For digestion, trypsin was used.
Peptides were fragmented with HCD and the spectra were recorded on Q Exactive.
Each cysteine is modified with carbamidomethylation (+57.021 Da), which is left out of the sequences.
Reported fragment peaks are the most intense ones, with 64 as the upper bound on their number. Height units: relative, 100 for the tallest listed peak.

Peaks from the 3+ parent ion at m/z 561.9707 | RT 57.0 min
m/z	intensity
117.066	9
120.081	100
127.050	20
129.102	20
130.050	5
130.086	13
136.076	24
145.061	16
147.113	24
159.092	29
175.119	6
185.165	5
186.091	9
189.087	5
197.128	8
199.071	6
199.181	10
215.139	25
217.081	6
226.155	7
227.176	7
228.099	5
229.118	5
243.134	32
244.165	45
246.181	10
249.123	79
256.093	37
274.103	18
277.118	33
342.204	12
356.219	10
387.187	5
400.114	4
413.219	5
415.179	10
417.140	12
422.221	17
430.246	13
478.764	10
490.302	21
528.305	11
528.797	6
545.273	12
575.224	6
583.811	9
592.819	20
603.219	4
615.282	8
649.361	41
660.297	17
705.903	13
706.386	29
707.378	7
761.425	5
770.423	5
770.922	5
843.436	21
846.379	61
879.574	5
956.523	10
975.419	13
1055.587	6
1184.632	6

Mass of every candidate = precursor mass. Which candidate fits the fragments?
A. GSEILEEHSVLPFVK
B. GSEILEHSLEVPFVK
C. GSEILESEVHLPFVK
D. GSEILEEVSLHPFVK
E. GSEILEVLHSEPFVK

GSEILEVLHSEPFVK, candidate E.

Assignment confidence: confident, 99%
Labelled peaks:
| m/z | ion |
|---|---|
| 117.066 | a2 |
| 120.081 | immonium F |
| 127.050 | b2-H2O |
| 129.102 | y1-H2O |
| 130.086 | y1-NH3 |
| 145.061 | b2 |
| 147.113 | y1 |
| 189.087 | internal SE-CO |
| 197.128 | y3++ |
| 199.071 | internal SE-H2O |
| 199.181 | internal IL-CO |
| 215.139 | internal EI-CO |
| 217.081 | internal SE |
| 227.176 | internal IL |
| 229.118 | internal EV |
| 243.134 | internal EI |
| 246.181 | y2 |
| 256.093 | b3-H2O |
| 274.103 | b3 |
| 342.204 | internal LEV |
| 356.219 | internal EIL |
| 387.187 | b4 |
| 413.219 | y7-H2O++ |
| 422.221 | y7++ |
| 478.764 | y8++ |
| 490.302 | y4 |
| 583.811 | y10-H2O++ |
| 592.819 | y10++ |
| 649.361 | y11++ |
| 705.903 | y12++ |
| 761.425 | y13-H2O++ |
| 770.423 | y13++ |
| 770.922 | y13++ M+1 |
| 843.436 | y7 |
| 956.523 | y8 |
| 1055.587 | y9 |
| 1184.632 | y10 |
Another precursor seems to contribute: FEWDDWPK, 2+, precursor 561.75. Ions: y2 244.165, b2 277.118, y3 430.246, y4 545.273, y5 660.297, y6 846.379, y7 975.419